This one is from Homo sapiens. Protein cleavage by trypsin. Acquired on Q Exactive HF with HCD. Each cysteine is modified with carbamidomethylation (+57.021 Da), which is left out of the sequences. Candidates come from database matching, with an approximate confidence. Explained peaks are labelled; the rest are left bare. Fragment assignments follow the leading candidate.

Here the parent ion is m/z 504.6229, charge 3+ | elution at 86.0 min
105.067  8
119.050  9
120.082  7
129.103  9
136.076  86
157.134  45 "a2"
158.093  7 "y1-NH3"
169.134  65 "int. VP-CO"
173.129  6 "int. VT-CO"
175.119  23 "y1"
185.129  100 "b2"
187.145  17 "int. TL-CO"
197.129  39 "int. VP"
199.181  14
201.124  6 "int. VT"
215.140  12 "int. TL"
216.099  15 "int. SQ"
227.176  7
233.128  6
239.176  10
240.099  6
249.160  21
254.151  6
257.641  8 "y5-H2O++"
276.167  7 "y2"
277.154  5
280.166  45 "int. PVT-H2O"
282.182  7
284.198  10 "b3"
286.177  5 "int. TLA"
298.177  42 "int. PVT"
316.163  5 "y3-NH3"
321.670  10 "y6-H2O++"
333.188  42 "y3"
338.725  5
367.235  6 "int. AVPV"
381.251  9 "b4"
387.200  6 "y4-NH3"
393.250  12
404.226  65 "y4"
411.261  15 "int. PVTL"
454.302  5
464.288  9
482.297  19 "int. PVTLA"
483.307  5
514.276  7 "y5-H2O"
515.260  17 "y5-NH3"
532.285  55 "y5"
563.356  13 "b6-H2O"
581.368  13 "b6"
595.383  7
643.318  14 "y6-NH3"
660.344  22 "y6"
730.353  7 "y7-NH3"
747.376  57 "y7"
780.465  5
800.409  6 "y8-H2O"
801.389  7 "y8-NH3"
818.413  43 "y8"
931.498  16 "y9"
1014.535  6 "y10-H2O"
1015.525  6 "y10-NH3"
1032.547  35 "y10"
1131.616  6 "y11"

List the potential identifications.
LAVPVTLASQQAGTR (very strong, 99%)

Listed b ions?
b2, b3, b4 and b6.

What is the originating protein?
AT-rich interactive domain-containing protein 3B (ARID3B, Q8IVW6), residues 403 to 417.

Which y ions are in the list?
y1, y2, y3, y4, y5, y6, y7, y8, y9, y10 and y11.

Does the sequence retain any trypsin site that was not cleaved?
The peptide contains none.